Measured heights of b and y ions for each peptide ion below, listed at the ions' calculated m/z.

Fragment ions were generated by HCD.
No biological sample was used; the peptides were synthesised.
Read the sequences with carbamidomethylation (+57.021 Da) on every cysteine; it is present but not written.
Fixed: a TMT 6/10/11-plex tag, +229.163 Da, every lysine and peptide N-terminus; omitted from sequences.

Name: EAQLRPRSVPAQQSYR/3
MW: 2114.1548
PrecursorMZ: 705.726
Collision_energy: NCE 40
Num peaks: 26
175.12 100 y1
338.18 11 y2
359.21 27 b1
414.25 20 b5 2+
425.21 23 y3
430.25 14 b2
540.83 9 b7 2+
553.27 5 y4
558.31 43 b3
584.34 11 b8 2+
644.84 27 y11 2+
671.39 20 b4
681.33 7 y5
717.92 11 b11 2+
722.89 5 y12 2+
752.37 11 y6
779.43 5 y13 2+
781.95 11 b12 2+
827.49 5 b5
845.98 14 b13 2+
849.42 80 y7
878.98 14 y15 2+
948.49 25 y8
971.03 64 b15 2+
1035.52 32 y9
1288.68 7 y11

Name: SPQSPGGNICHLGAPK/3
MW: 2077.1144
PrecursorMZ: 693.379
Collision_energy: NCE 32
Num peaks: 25
317.20 16 b1
376.28 14 y1
426.27 18 y6 2+
473.33 82 y2
506.28 10 y7 2+
542.31 10 b3
544.37 14 y3
601.39 100 y4
629.35 31 b4
676.87 2 y11 2+
682.83 53 b11 2+
714.47 41 y5
725.40 22 y12 2+
739.37 26 b12 2+
767.89 28 b13 2+
768.91 6 y13 2+
783.42 3 b6
803.40 21 b14 2+
840.44 6 b7
851.53 16 y6
881.47 11 y15 2+
954.48 30 b8
1011.56 9 y7
1067.57 23 b9
1227.60 35 b10

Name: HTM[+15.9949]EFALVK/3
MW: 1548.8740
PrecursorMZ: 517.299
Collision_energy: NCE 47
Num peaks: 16
184.12 17 b1 2+
234.64 32 b2 2+
308.16 37 b3 2+
367.23 71 b1
372.68 38 b4 2+
376.28 100 y1
446.22 3 b5 2+
468.28 41 b2
475.34 72 y2
588.43 29 y3
615.31 10 b3
659.47 16 y4
744.35 16 b4
806.53 1 y5
891.42 3 b5
962.46 2 b6

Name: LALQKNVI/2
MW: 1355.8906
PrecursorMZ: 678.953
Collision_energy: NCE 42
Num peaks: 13
231.17 13 y2
343.25 85 b1
414.29 100 b2
472.31 6 y6 2+
506.85 27 b5 2+
527.38 53 b3
563.87 61 b6 2+
613.41 11 b7 2+
655.43 42 b4
702.47 27 y4
830.53 19 y5
943.61 15 y6
1014.65 23 y7